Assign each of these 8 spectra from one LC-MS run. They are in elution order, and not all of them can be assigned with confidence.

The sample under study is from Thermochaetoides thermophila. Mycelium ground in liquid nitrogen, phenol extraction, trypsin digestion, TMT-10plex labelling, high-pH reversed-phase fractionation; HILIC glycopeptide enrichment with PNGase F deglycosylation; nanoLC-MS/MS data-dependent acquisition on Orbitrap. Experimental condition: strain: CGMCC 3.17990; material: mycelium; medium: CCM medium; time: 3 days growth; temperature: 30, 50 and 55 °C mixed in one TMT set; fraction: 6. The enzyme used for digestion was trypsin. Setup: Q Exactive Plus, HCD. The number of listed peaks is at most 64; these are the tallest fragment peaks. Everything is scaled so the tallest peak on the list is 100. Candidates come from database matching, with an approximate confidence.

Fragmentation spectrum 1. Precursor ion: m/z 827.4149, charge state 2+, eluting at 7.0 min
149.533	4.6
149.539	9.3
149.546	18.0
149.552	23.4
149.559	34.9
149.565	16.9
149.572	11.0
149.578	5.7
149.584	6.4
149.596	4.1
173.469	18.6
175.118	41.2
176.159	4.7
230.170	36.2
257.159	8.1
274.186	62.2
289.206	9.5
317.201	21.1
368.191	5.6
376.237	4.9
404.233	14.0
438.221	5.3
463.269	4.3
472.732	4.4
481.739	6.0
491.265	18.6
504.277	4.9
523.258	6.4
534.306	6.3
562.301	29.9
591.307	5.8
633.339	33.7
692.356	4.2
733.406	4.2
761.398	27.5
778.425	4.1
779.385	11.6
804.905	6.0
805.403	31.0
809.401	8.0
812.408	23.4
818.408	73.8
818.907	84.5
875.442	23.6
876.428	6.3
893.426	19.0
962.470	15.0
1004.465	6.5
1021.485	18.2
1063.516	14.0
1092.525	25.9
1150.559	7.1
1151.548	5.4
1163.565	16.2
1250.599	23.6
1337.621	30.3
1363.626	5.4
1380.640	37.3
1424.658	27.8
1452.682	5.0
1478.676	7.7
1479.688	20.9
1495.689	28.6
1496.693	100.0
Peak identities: y1+ +R 175.118 | y2+ +V 274.186 | y4+ +TE 504.277 | y5+ +S 591.307 | y6+ +T 692.356 | y7+ +S 779.385 | y8+ +N 893.426 | y9+ +Q 1021.485 | y10+ +A 1092.525 | y11+ +A 1163.565 | y12+ +S 1250.599 | y13+ +S 1337.621 | b1+ +[TMT6plex]-S 317.201 | b2+ +S 404.233 | b3+ +S 491.265 | b4+ +A 562.301 | b5+ +A 633.339 | b6+ +Q 761.398 | b7+ +N 875.442 | b8+ +S 962.470 | b9+ +T 1063.516 | b10+ +S 1150.559 | b12+ +TE 1380.640 | y2-NH3+ 257.159 | y9-NH3+ 1004.465 | a1+ 289.206 | a2+ 376.237 | a3+ 463.269 | a4+ 534.306 | a6+ 733.406 | prec-H2O++ 818.408 | prec-NH3++ 818.907 | whole tag 230.170
Peptide: [TMT6plex]-SSSAAQNSTSTEVR (0.99)

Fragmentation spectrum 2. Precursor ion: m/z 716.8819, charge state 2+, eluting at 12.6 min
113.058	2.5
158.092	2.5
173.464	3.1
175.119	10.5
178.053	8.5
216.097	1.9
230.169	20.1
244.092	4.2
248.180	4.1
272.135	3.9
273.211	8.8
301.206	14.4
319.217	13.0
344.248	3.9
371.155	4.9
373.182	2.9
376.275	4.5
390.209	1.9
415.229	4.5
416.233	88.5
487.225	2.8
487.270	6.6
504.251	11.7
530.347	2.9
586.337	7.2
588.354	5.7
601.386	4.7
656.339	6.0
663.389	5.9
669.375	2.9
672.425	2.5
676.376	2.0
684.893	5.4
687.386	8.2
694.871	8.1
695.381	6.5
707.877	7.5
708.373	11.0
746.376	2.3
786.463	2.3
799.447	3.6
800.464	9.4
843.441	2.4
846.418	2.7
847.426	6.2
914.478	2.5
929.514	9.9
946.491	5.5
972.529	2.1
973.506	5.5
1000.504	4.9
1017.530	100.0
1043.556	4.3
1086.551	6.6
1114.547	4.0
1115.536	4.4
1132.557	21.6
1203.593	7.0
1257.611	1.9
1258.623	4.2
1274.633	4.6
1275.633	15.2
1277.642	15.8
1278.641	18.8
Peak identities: y1+ +R 175.119 | y3+ +TN 390.209 | y4+ +N 504.251 | y6+ +IE 746.376 | y7+ +T 847.426 | y8+ +V 946.491 | y9+ +A 1017.530 | y10+ +N[Deamidated] 1132.557 | b1+ +[TMT6plex]-A 301.206 | b2+ +N[Deamidated] 416.233 | b3+ +A 487.270 | b4+ +V 586.337 | b5+ +T 687.386 | b6+ +I 800.464 | b7+ +E 929.514 | b8+ +N 1043.556 | y1-NH3+ 158.092 | y2-NH3+ 272.135 | y3-NH3+ 373.182 | y4-NH3+ 487.225 | y9-NH3+ 1000.504 | y10-H2O+ 1114.547 | y10-NH3+ 1115.536 | b5-H2O+ 669.375 | a1+ 273.211 | prec-H2O++ 707.877 | prec-NH3++ 708.373 | int. NT 216.097 | int. EN 244.092 | whole tag 230.169
Peptide: [TMT6plex]-AN[Deamidated]AVTIENTNR (0.99)

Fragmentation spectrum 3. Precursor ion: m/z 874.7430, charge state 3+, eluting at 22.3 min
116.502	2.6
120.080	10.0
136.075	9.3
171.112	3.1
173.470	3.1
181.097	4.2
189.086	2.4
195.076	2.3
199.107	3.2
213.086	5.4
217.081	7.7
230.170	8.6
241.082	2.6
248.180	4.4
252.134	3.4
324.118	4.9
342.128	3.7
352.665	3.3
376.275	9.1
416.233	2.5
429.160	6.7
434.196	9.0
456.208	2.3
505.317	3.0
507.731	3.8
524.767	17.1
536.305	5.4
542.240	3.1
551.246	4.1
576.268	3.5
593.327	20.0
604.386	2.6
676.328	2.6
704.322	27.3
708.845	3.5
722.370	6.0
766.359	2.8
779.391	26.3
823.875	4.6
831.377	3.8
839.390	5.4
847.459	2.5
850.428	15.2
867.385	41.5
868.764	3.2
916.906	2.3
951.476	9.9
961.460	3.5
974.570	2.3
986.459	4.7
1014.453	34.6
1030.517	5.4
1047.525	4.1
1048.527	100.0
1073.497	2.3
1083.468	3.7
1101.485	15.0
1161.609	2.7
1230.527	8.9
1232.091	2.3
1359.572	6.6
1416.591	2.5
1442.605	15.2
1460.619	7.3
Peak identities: y1+ +K[TMT6plex] 376.275 | y2+ +C[Carbamidomethyl] 536.305 | y3+ +G 593.327 | y4+ +E 722.370 | y5+ +G 779.391 | y6+ +A 850.428 | y7+ +T 951.476 | y8+ +P 1048.527 | y8++ 524.767 | y9+ +I 1161.609 | b2+ +[TMT6plex]-GE 416.233 | b3+ +C[Carbamidomethyl] 576.268 | b4+ +Q 704.322 | b5+ +Y 867.385 | b6+ +F 1014.453 | b7+ +S 1101.485 | b8+ +E 1230.527 | b9+ +E 1359.572 | b10+ +T 1460.619 | y8-H2O+ 1030.517 | b7-H2O+ 1083.468 | b10-H2O+ 1442.605 | a4+ 676.328 | a5+ 839.390 | a6+ 986.459 | a7+ 1073.497 | int. PT-CO 171.112 | int. PT-H2O 181.097 | int. SE-CO 189.086 | int. PT 199.107 | int. SE 217.081 | int. PTAGE 456.208 | Imm-F 120.080 | Imm-Y 136.075 | whole tag 230.170
Peptide: [TMT6plex]-GEC[Carbamidomethyl]QYFSEETIPTAGEGC[Carbamidomethyl]K[TMT6plex] via the M+1 peak (0.99)

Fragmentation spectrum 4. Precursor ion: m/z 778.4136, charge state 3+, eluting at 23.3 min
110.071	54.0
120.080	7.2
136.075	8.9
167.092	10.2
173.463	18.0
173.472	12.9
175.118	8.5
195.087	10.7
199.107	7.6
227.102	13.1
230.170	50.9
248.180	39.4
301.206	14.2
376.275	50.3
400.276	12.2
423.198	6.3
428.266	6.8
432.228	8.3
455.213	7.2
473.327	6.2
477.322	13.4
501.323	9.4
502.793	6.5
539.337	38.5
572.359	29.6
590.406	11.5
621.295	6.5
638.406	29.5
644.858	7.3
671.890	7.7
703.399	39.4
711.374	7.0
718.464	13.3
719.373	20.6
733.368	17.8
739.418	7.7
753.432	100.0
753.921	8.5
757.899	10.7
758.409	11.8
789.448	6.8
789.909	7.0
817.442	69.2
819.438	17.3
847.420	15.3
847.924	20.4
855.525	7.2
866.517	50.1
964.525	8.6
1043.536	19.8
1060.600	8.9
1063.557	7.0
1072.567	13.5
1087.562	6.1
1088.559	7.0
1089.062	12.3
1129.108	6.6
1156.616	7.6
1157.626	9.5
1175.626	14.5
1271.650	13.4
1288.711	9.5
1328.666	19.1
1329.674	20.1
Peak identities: y1+ +K[TMT6plex] 376.275 | y2+ +Y 539.337 | y3+ +V 638.406 | y4+ +D 753.432 | y5+ +I 866.517 | y7+ +GH 1060.600 | y8+ +D 1175.626 | y9+ +L 1288.711 | y9++ 644.858 | y11++ +PE 757.899 | b1+ +[TMT6plex]-A 301.206 | b2+ +V 400.276 | b3+ +T 501.323 | b4+ +A 572.359 | b5+ +M 703.399 | b6+ +N 817.442 | b8+ +PE 1043.536 | b9+ +L 1156.616 | b10+ +D 1271.650 | b11+ +G 1328.666 | b12++ +H 733.368 | b13++ +I 789.909 | b14++ +D 847.420 | a3+ 473.327 | a6+ 789.448 | int. GH-CO 167.092 | int. GH 195.087 | int. PE-CO 199.107 | int. PE 227.102 | int. LDGH 423.198 | int. PELD 455.213 | Imm-H 110.071 | Imm-Y 136.075 | whole tag 230.170 | b14++ isotope 847.924 | b9+ isotope 1157.626 | b11+ isotope 1329.674
Peptide: [TMT6plex]-AVTAMNPELDGHIDVYK[TMT6plex] via the M+2 peak (0.90)

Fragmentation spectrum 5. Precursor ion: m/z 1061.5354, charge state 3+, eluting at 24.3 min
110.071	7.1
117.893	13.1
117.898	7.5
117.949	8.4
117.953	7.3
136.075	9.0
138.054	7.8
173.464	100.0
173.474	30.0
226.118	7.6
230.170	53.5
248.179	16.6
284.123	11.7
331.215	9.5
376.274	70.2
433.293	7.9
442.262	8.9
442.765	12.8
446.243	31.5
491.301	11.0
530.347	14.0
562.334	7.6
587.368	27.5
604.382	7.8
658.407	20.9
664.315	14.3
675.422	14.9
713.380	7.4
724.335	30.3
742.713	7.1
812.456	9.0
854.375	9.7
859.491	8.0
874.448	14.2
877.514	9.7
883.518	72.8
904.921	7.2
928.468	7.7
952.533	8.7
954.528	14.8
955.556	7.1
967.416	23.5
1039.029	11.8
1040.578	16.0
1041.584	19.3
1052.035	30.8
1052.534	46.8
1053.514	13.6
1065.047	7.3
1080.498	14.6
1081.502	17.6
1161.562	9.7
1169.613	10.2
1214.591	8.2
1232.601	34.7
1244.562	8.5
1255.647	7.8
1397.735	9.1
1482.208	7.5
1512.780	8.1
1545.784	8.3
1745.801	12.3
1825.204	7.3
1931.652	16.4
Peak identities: y1+ +K[TMT6plex] 376.274 | y2+ +G 433.293 | y3+ +P 530.347 | y4+ +G 587.368 | y5+ +A 658.407 | y8+ +PGA 883.518 | y8++ 442.262 | y12+ 1255.647 | y14++ +GL 713.380 | b2+ +[TMT6plex]-DT 446.243 | b4+ +M[Oxidation]A 664.315 | b6+ +PI 874.448 | b9+ +GET 1161.562 | b10+ +A 1232.601 | y22-H2O++ 1052.534 | b10-H2O+ 1214.591 | int. APG 226.118 | int. PAD 284.123 | whole tag 230.170 | y8++ isotope 442.765
Peptide: [TMT6plex]-DTM[Oxidation]APIGETAPADVAAGLGDEAPGAAGPGK[TMT6plex] via the M+1 peak (0.90)

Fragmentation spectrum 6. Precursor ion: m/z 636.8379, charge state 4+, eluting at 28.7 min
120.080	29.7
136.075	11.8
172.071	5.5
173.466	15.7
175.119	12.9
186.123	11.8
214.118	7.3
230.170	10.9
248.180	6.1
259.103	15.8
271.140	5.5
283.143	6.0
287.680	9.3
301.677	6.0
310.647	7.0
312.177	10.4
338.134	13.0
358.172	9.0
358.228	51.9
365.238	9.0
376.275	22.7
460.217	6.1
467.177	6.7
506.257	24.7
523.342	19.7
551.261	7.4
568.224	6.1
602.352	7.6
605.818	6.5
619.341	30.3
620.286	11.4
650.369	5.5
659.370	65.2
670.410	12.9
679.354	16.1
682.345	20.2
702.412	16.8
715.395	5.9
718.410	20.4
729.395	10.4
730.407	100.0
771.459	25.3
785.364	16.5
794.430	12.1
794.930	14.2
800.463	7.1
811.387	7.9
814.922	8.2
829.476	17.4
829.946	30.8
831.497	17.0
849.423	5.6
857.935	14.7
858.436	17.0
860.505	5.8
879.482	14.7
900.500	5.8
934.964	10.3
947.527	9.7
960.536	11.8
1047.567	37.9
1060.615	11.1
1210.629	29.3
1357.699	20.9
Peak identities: y1+ +R 175.119 | y2+ +H 312.177 | y4+ +GH 506.257 | y5+ +L 619.341 | y6+ +V 718.410 | y7+ +L 831.497 | y8+ +E 960.536 | y9+ +S 1047.567 | y10+ +Y 1210.629 | y10++ 605.818 | y11+ +F 1357.699 | y11++ 679.354 | y15++ 857.935 | b1+ +[TMT6plex]-Q 358.228 | b3+ +PF 602.352 | b4+ +G 659.370 | b5+ +A 730.407 | b6+ +V 829.476 | y15-NH3++ 849.423 | a5+ 702.412 | int. GN 172.071 | int. NV-CO 186.123 | int. NV 214.118 | int. SGN 259.103 | int. GNV 271.140 | int. VSGN 358.172 | Imm-F 120.080 | Imm-Y 136.075 | whole tag 230.170 | y15++ isotope 858.436
Peptide: [TMT6plex]-QPFGAVSGNVFYSELVLGHHR via the M+1 peak (0.98)

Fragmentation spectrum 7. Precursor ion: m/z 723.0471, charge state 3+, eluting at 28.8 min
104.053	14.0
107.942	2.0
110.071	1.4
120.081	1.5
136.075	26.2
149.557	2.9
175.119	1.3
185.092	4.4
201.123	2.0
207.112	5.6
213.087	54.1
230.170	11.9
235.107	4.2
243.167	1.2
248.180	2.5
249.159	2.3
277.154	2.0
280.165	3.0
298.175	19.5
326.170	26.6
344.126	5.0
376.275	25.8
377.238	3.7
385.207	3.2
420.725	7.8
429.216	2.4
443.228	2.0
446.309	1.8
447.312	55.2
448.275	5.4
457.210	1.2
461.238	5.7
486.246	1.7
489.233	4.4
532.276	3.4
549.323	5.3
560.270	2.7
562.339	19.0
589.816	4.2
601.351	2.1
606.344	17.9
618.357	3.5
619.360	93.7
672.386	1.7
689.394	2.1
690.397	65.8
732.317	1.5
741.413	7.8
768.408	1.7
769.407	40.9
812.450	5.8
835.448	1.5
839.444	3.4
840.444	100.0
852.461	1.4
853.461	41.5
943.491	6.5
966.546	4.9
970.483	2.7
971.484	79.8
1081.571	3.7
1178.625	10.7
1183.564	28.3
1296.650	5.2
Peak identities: y1+ +K[TMT6plex] 376.275 | y2+ +A 447.312 | y3+ +D 562.339 | y4+ +G 619.360 | y5+ +A 690.397 | y6+ +Y 853.461 | y7+ +I 966.546 | y8+ +D 1081.571 | y9+ +P 1178.625 | y9++ 589.816 | b1+ +[TMT6plex]-F 377.238 | b2+ +A 448.275 | b3+ +T 549.323 | b4+ +G 606.344 | b5+ +Y 769.407 | b6+ +A 840.444 | y4-H2O+ 601.351 | y5-H2O+ 672.386 | y6-H2O+ 835.448 | a5+ 741.413 | a6+ 812.450 | int. PD-CO 185.092 | int. YA-CO 207.112 | int. PD 213.087 | int. YA 235.107 | int. IY-CO 249.159 | int. IY 277.154 | int. PDI 326.170 | int. PDIY 489.233 | int. PDIYA 560.270 | Imm-M 104.053 | Imm-F 120.081 | Imm-Y 136.075 | whole tag 230.170
Peptide: [TMT6plex]-FATGYAM[Oxidation]PDIYAGDAK[TMT6plex] via the M+2 peak (0.90)

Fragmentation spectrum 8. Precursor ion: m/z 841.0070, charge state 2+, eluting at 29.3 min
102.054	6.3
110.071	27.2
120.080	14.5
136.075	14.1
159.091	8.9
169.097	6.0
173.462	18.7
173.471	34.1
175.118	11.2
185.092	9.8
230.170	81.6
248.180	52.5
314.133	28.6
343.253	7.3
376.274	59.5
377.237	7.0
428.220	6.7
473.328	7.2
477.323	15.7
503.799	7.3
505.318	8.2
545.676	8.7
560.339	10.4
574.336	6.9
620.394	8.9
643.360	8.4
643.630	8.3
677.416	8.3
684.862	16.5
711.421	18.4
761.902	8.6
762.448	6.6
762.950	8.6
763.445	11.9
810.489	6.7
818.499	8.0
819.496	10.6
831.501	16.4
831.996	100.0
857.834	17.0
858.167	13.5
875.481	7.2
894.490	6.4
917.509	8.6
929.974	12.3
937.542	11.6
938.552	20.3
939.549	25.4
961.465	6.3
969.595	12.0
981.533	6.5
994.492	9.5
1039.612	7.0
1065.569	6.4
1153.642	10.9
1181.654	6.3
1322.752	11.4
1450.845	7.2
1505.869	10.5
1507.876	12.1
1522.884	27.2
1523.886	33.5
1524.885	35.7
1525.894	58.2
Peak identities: y1+ +K[TMT6plex] 376.274 | y2+ +T 477.323 | y4+ +SF 711.421 | y8+ 1181.654 | b1+ +[TMT6plex]-L 343.253 | b6+ 969.595 | prec-H2O++ 831.501 | prec-NH3++ 831.996 | Imm-E 102.054 | Imm-F 120.080 | whole tag 230.170
Peptide: [TMT6plex]-LREVIESFTK[TMT6plex] via the M+1 peak (0.70)